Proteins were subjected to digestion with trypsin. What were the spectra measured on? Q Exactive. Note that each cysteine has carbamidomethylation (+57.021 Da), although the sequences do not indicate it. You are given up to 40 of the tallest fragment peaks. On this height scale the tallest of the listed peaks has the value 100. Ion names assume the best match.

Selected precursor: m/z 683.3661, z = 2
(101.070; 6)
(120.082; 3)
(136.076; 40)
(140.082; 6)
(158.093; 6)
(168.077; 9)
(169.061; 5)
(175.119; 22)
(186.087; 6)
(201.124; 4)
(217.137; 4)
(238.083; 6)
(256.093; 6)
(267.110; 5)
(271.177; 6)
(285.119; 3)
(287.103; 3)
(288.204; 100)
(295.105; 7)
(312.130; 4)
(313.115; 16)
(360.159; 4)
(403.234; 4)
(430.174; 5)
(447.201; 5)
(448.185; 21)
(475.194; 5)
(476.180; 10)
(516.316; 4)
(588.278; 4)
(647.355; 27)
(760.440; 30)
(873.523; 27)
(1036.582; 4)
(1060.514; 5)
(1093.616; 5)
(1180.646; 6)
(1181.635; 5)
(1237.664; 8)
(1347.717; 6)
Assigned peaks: y1 175.12, y2 288.20, y3 403.23, y4 516.32, y5 647.36, y6 760.44, y7 873.52, y8 1036.58, y9 1093.62, y10 1180.65, y11 1237.66, b2 186.09, y2-NH3 271.18, b2-H2O 168.08, b2-NH3 169.06, b3-NH3 256.09, b4-H2O 312.13, b4-NH3 313.12, b5-H2O 475.19, b5-NH3 476.18, b6-H2O 588.28, b10-H2O 1060.51, a1 101.07, a2 158.09, int. MLD 360.16, Y immonium 136.08
Possible identities:
* QGSGYLIMLDIR [99%]
Modifications: none | Chemical formula: C60H100N16O18S | Precursor mass error: +4.0 ppm | Precursor neutral mass: 1364.718 Da | Order taken from the database: none